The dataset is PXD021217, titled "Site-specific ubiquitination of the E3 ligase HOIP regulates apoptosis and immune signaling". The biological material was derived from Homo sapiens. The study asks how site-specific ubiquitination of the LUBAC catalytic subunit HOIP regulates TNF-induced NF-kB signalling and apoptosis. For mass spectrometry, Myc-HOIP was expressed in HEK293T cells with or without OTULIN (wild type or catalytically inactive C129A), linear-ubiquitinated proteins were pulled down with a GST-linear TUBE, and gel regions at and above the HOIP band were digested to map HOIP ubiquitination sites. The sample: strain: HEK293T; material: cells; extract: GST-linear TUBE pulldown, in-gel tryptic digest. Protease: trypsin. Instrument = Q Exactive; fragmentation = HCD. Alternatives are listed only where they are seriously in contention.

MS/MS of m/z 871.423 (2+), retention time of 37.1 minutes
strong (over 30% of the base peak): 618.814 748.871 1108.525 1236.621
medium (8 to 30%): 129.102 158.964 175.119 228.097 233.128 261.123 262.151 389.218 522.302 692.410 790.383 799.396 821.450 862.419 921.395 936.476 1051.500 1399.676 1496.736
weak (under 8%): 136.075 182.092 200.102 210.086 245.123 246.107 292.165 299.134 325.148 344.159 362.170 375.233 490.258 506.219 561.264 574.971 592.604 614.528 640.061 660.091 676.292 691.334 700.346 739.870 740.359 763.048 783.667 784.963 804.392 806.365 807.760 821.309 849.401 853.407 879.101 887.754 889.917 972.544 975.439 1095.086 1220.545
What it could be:
1) GSTPYKGDDEGIFISR | 99%
Calculated monoisotopic mass: 1740.8319 Da
Matched intensity: 83%
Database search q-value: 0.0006
From protein: Protein scribble homolog (SCRIB, Q14160)
Residues: 747-762
Taxon: Homo sapiens
Observed mass: 1740.831 Da
Identified fragments: 136.075 [immonium Y], 175.119 [y1+], 228.097 [b3-H2O+], 233.128 [internal PY-CO], 245.123 [y2-NH3+], 246.107 [b3+], 261.123 [internal PY], 262.151 [y2+], 292.165 [internal YK], 325.148 [b4-H2O+], 344.159 [internal TPY-H2O], 362.170 [internal TPY], 375.233 [y3+], 389.218 [internal PYK], 506.219 [b5+], 522.302 [y4+], 561.264 [internal PYKGD], 618.814 [y11++], 676.292 [internal PYKGDD], 691.334 [b7+], 692.410 [y6+], 700.346 [y12++], 739.870 [y13-H2O++], 740.359 [y13-NH3++], 748.871 [y13++], 790.383 [y14-H2O++], 799.396 [y14++], 806.365 [b8+], 821.450 [y7+], 862.419 [precursor-H2O++], 921.395 [b9+], 936.476 [y8+], 1051.500 [y9+], 1108.525 [y10+], 1220.545 [b12+], 1236.621 [y11+], 1399.676 [y12+], 1496.736 [y13+]